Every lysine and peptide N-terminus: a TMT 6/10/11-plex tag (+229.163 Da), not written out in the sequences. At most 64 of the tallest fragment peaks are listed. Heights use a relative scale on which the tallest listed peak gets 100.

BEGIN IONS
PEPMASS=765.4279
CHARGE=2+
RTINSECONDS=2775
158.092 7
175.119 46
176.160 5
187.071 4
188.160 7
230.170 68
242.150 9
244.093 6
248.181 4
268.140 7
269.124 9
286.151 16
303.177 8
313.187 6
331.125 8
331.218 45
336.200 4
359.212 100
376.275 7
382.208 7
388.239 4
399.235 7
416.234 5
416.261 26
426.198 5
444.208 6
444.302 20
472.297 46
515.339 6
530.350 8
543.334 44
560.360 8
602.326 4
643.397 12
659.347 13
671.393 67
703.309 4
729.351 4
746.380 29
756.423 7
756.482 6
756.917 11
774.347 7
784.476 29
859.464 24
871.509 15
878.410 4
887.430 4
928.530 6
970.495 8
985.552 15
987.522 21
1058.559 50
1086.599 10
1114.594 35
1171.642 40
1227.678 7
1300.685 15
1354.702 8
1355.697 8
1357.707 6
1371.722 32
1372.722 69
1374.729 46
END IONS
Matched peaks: 175.12 is y1 +R | 303.18 is y2 +Q | 416.26 is y3 +L | 602.33 is y5 +GE | 659.35 is y6 +G | 746.38 is y7 +S | 859.46 is y8 +L | 987.52 is y9 +Q | 1058.56 is y10 +A | 1171.64 is y11 +I | 359.21 is b1 +E | 472.30 is b2 +I | 543.33 is b3 +A | 671.39 is b4 +Q | 784.48 is b5 +L | 871.51 is b6 +S | 928.53 is b7 +G | 985.55 is b8 +G | 1114.59 is b9 +E | 1227.68 is b10 +L | 158.09 is y1-NH3 | 286.15 is y2-NH3 | 399.24 is y3-NH3 | 729.35 is y7-NH3 | 970.50 is y9-NH3 | 331.22 is a1 | 444.30 is a2 | 515.34 is a3 | 643.40 is a4 | 756.48 is a5 | 1086.60 is a9 | 756.42 is precursor-H2O^2+ | 756.92 is precursor-NH3^2+ | 187.07 is internal GE | 242.15 is internal QL | 244.09 is internal GGE | 313.19 is internal IAQ | 331.13 is internal SGGE | 230.17 is whole tag
Ranking: {"EIAQLSGGELQR": 0.99}
Elemental formula: C62[13C]4H113N18[15N]O22 | Calculated monoisotopic mass: 1528.8412 Da | Precursor mass error: +0.0 ppm | Intensity explained: 75% | Protein's organism: Drosophila melanogaster | Observed mass: 1528.841 Da | Residues the ladder does not order: none

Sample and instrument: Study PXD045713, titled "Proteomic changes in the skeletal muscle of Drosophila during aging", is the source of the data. The sample derives from Drosophila melanogaster. Conditions of this sample: run type: fraction series; strain: w1118; material: thorax (skeletal muscle), male; mixed conditions: age 1 week and 8 weeks; fraction: 11. Proteolysis was carried out with trypsin. Fragmentation was carried out by HCD, with Orbitrap Fusion as the instrument.